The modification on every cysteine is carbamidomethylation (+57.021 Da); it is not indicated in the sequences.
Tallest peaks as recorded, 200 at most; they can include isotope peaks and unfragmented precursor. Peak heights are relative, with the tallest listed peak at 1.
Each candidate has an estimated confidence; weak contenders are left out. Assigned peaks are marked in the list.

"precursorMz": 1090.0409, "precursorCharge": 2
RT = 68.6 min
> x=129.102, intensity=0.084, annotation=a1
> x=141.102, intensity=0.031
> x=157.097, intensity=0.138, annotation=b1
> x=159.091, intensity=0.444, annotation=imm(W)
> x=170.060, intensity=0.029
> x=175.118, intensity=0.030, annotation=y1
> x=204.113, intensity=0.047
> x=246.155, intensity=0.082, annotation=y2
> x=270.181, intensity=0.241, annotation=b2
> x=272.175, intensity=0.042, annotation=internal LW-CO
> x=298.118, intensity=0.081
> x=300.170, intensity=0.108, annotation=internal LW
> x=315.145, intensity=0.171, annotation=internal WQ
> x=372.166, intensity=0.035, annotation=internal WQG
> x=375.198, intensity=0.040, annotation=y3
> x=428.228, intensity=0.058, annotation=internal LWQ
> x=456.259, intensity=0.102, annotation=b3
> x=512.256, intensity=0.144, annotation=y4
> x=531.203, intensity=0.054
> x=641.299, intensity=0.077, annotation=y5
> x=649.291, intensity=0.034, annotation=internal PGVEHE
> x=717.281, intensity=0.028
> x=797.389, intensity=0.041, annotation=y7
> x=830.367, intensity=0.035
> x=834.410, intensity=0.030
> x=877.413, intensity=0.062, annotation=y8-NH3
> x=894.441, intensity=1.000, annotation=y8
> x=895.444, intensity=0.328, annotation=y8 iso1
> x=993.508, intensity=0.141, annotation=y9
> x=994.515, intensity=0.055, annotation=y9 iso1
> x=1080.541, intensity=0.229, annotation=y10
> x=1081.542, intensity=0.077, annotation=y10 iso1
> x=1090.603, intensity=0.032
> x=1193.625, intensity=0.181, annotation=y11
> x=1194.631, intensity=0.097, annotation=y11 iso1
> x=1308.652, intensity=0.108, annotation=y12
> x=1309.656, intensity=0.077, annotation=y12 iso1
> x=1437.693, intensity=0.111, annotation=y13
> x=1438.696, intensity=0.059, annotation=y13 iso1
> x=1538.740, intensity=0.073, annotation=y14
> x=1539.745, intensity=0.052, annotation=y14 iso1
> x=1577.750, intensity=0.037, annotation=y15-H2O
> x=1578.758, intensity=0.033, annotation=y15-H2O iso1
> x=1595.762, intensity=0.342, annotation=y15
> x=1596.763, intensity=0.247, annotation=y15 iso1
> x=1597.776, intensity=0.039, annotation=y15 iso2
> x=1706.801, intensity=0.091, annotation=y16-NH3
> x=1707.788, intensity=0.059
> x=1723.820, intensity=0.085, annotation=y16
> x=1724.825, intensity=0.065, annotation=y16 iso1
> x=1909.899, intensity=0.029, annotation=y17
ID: (carb)-ILWQGTEDLSVPGVEHEAR
Estimated probability: 99%
Theoretical neutral mass: 2178.0705 Da; Matched intensity: 93%; Backbone bonds with an ion: 17 of 18; Protein: Retinal rod rhodopsin-sensitive cGMP 3',5'-cyclic phosphodiesterase subunit delta (PDE6D, O43924); Location: 30-48; Observed mass: 2178.067 Da

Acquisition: Species of origin: Homo sapiens. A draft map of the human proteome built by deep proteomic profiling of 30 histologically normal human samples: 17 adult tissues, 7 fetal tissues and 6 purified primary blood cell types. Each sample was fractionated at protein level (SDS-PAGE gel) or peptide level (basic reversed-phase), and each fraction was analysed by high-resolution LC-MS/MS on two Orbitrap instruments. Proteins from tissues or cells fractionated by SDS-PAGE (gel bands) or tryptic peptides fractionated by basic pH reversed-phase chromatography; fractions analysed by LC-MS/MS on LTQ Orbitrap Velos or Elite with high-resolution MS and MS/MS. Sample details: clinical group: histologically normal; time: adult; material: CD4+ T cells; extract: basic reversed-phase peptide fractionation; method: basic reversed-phase fractionation, LTQ Orbitrap Elite; fraction: 24. The peptides result from digestion with trypsin. Fragmentation technique: HCD.